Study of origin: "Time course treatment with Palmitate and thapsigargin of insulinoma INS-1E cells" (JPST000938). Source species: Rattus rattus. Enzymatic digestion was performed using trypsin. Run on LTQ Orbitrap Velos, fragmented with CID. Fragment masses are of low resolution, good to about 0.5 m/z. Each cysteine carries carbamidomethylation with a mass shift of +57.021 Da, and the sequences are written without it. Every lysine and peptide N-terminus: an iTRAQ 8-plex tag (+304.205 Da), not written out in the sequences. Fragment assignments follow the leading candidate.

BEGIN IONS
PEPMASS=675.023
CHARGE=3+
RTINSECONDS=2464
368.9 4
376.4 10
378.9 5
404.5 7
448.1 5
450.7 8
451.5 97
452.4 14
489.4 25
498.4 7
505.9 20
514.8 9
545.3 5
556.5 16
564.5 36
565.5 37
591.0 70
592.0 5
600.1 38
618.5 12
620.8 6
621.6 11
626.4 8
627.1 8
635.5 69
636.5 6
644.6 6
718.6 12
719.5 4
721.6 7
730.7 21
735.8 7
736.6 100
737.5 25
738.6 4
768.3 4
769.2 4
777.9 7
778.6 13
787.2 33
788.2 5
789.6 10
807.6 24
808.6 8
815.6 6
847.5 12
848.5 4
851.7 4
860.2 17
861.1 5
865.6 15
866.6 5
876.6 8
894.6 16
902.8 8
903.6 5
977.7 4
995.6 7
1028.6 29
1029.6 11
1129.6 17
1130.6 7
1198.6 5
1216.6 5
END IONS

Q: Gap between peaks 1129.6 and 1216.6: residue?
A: The gap comes to 87.0. The residue that fits is serine (S), residue mass 87.0.

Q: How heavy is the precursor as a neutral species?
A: Using (m/z − 1.00728) × 3, the mass is 2022.047 Da.

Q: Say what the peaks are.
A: 736.6 is y4+ | 451.5 is y1+ | 635.5 is b9-H2O++ | 600.1 is b8-H2O++ | 565.5 is b7++ | 564.5 is y2+ | 787.2 is b12++ | 1028.6 is b6+ | 737.5 is y4+ 13C | 489.4 is b2+ | 807.6 is y5+ | 730.7 is b11++ | 505.9 is b6-H2O++ | 1129.6 is b7+ | 894.6 is y6+ | 556.5 is b7-H2O++ | 865.6 is b5+ | 452.4 is y1+ 13C | 778.6 is b4+ | 718.6 is y4-H2O+ | 618.5 is b3+ | 847.5 is b5-H2O+ | 1029.6 is b6+ 13C | 621.6 is y3+ | 789.6 is y5-H2O+ | 376.4 is b1+ | 514.8 is b6++ | 876.6 is y6-H2O+ | 808.6 is y5+ 13C | 498.4 is y7++ | 404.5 is y5++ | 995.6 is y7+ | 1130.6 is b7+ 13C | 644.6 is b9++ | 815.6 is y12-H2O++ | 866.6 is b5+ 13C | 1216.6 is b8+ | 848.5 is b5-H2O+ 13C | 368.9 is y4++ | 977.7 is y7-H2O+

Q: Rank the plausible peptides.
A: AIECSYTSADGLK
Confidence: high, 99%
Lower-ranked matches: n/a